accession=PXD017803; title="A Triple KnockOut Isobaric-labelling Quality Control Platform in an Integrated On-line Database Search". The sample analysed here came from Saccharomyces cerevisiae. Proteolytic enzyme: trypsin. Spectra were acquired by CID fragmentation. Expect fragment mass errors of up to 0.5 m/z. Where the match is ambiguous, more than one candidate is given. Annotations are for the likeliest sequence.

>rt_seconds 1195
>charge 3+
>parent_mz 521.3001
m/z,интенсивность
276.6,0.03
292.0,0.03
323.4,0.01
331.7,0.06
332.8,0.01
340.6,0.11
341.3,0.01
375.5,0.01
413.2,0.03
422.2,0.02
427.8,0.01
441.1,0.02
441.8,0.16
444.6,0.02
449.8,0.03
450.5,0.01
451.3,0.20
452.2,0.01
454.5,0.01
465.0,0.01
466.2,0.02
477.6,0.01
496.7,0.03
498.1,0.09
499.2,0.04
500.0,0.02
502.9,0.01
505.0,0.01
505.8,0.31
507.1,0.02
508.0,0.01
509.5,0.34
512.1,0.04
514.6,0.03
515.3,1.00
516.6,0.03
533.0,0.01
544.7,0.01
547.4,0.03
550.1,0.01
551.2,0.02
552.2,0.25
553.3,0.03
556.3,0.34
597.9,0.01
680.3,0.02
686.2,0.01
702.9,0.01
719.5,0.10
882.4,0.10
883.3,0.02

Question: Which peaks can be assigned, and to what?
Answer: 451.3 [y1]; 552.2 [y2]; 276.6 [y2²⁺]; 680.3 [y3]; 340.6 [y3²⁺]; 719.5 [b3]; 882.4 [b4]; 441.8 [b4²⁺]; 505.8 [b5²⁺]; 556.3 [b6²⁺]; 413.2 [y4-H2O²⁺]; 496.7 [b5-H2O²⁺]; 547.4 [b6-H2O²⁺]; 515.3 [parent-H2O³⁺]; 452.2 [y1+i]; 553.3 [y2+i]; 883.3 [b4+i]

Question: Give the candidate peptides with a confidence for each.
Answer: [iTRAQ8plex]-IWDYQTK[iTRAQ8plex], 90%

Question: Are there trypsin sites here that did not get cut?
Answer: No, none.

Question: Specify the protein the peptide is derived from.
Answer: Coatomer subunit beta' (SEC27, P41811), residues 212 to 218.